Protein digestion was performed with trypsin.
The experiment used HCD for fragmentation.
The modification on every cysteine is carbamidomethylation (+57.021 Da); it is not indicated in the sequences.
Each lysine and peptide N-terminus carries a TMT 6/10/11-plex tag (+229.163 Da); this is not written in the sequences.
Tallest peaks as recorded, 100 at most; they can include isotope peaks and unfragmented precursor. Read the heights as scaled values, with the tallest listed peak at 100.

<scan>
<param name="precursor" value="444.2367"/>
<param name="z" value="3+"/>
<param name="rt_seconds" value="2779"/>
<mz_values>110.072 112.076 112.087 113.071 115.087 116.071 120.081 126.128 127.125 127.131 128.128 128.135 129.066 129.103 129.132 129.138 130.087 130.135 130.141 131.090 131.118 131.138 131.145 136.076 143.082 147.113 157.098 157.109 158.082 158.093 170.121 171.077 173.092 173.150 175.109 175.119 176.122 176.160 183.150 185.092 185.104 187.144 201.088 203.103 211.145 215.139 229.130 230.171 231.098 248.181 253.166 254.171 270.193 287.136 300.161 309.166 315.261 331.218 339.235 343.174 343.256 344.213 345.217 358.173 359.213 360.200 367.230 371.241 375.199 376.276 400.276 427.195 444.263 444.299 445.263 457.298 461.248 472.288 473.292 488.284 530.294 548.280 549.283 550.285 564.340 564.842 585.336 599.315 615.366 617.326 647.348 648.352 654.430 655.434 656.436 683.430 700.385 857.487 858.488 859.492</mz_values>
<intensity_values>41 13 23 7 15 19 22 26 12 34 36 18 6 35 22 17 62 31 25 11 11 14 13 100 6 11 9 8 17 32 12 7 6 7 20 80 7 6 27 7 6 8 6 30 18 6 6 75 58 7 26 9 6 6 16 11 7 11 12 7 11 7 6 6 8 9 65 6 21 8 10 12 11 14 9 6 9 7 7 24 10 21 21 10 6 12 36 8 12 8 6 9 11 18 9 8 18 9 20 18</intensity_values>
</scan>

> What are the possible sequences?
1. HYSEPLAER - confident

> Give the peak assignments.
136.08 (imm(Y)), 175.12 (y1), 230.17 (tag ion), 367.23 (b1), 110.07 (imm(H)), 585.34 (y5), 128.13 (reporter ion), 127.13 (reporter ion), 158.09 (y1-NH3), 130.14 (reporter ion), 126.13 (reporter ion), 130.14 (reporter ion), 488.28 (y4), 112.09 (imm(R-NH3)), 129.13 (reporter ion), 375.20 (y3), 128.14 (reporter ion), 129.14 (reporter ion), 300.16 (b3-H2O^2), 131.14 (reporter ion), 131.15 (reporter ion), 127.13 (reporter ion), 339.24 (a1), 309.17 (b3^2), 530.29 (b2), 617.33 (b3), 599.32 (b3-H2O), 157.11 (y1-H2O), 176.12 (y1 isotope), 287.14 (y2-NH3), 358.17 (y3-NH3)

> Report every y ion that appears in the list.
y1, y3, y4 and y5.

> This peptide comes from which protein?
RE23139p1 (CG32920, Q9VEC8), residues 88 to 96.